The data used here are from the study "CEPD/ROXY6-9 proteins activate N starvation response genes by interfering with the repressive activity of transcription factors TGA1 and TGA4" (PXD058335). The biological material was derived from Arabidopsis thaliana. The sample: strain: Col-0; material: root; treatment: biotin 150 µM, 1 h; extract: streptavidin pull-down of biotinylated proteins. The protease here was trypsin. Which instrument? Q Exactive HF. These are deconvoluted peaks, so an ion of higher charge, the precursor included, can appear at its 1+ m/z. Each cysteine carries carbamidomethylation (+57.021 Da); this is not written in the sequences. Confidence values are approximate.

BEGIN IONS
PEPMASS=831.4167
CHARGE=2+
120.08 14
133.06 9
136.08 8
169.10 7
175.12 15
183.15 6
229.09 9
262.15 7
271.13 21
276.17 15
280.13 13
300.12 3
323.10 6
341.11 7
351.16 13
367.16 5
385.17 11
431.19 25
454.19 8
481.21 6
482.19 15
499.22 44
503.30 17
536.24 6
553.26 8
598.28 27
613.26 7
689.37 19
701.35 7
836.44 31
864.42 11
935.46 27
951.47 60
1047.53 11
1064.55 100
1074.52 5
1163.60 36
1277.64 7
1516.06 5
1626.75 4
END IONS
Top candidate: [+27.9949]-LENNVIDFWNITR
Probability: 80%
Peak assignments:
imm F	120.08
y1	175.12
int(NN)	229.09
b2	271.13
y2	276.17
b3-H2O	367.16
b3	385.17
b4-H2O	481.21
b4-NH3	482.19
b4	499.22
y4	503.30
b5	598.28
y5	689.37
y6	836.44
y7	951.47
y8-NH3	1047.53
y8	1064.55